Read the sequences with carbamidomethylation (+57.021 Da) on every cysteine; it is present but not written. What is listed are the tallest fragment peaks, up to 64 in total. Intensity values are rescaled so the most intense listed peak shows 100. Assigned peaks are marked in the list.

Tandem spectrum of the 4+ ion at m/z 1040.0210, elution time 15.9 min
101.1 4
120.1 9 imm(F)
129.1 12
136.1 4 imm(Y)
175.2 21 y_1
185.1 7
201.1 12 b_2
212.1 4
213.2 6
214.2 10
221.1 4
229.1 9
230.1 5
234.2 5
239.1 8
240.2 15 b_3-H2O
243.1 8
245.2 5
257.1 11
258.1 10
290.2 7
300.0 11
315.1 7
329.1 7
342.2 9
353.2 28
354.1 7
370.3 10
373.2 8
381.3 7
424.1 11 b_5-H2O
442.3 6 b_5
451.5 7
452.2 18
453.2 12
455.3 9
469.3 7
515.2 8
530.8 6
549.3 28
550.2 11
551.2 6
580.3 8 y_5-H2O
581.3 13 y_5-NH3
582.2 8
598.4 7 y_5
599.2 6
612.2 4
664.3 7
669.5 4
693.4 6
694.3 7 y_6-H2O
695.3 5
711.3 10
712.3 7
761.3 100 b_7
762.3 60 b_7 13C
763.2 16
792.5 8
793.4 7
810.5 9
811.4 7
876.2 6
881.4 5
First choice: EAGSPYRVQVVATEVGGSSLSSVSEFHLILMDVNDNPPR
Estimated confidence: probable
Competing matches: n/a
Modified residues: none | Molecular formula: C180H286N50O61S | Theoretical neutral mass: 4156.0535 Da | Error: +0.3 ppm | Share of listed intensity explained: 39% | Residues whose order the peaks leave open: E1-A2, G3-P5, Y6-R7, V8-N34, D35-P38

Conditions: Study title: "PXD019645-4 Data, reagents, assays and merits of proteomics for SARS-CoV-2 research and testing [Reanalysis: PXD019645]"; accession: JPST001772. Spectral libraries for DIA and PRM assays of viral proteins were also generated. Enzyme: trypsin. Measurements were performed with Orbitrap Fusion Lumos as the instrument. MS2 resolution: low (0.5 m/z tolerance).